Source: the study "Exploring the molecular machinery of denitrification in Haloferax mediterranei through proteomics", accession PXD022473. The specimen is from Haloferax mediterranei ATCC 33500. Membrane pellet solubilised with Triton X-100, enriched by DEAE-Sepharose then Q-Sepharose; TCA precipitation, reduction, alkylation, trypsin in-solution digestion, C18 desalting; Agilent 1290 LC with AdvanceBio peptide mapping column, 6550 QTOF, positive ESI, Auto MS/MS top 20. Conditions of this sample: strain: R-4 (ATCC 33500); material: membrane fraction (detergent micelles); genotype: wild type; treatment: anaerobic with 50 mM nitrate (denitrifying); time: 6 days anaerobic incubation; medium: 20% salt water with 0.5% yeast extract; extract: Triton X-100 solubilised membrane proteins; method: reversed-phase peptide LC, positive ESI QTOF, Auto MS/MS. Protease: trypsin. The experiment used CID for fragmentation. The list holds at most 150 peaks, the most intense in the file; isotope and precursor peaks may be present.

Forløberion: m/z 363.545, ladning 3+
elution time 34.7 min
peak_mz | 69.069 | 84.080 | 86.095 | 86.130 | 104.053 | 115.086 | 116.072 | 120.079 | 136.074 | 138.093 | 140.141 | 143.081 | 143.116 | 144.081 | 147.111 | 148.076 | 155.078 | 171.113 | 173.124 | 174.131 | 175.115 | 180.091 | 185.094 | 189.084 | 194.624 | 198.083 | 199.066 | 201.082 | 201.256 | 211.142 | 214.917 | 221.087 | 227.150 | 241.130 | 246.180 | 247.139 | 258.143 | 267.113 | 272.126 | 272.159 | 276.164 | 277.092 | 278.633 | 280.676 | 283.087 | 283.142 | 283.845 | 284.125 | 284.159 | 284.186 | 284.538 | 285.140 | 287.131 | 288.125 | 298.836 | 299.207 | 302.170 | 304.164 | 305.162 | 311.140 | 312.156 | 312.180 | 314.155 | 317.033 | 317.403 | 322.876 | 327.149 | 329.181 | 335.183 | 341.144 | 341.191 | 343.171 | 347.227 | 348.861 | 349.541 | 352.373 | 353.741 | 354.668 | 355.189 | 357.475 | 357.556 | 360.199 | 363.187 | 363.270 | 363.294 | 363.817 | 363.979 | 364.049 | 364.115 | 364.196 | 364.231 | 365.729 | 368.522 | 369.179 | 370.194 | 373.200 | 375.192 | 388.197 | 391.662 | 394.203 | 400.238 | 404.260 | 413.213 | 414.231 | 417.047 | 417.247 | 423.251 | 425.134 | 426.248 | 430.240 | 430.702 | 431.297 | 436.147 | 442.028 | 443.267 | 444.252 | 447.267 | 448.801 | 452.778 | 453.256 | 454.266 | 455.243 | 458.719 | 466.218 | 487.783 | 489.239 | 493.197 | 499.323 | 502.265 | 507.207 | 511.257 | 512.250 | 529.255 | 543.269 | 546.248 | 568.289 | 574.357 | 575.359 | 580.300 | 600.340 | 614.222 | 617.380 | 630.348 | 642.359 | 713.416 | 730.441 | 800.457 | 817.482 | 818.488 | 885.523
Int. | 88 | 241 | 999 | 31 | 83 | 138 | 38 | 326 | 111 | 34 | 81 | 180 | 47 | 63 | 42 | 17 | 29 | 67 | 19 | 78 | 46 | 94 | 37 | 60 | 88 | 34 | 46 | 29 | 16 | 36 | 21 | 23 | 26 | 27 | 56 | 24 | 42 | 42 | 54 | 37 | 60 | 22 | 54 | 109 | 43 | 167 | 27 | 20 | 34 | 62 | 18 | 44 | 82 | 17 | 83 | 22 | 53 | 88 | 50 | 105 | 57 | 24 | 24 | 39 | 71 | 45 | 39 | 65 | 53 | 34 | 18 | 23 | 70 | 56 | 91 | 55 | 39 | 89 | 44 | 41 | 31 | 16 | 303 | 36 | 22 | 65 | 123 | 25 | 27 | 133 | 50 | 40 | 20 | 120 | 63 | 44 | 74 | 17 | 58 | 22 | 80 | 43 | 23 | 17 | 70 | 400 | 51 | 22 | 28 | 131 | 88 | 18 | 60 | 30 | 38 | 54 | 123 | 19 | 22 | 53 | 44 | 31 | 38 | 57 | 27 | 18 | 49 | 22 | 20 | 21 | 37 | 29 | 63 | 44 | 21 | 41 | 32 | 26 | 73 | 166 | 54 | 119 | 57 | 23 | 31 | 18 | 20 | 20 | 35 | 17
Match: AAESLGIK(carb)TR
Chance of being right: 0.90
Alternative assignments: nothing close
Modifications: carbamylation on K8 | Molecular formula: C45H81N15O16 | Share of listed intensity explained: 27% | Bonds covered: 8 of 9 | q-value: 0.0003 | Protein: 1,2-phenylacetyl-CoA epoxidase subunit A (paaA, I3RB89) | Location: 80-89 | Stretches of unproven order: none
Fragment annotation:
  86.10 L/I immonium
  143.08 b2
  600.34 y5-NH3
  115.09 a2
  430.24 y3-NH3
  447.27 y3
  617.38 y5
  280.68 y4^2
  400.24 y7-H2O^2
  529.26 b6
  276.16 y2
  272.13 b3
  175.12 y1
  258.14 int SLG
  365.73 y6^2
  272.16 y4-NH3^2
  511.26 b6-H2O
  341.14 b4-H2O
  713.42 y6-NH3
  800.46 y7-NH3
  817.48 y7
  730.44 y6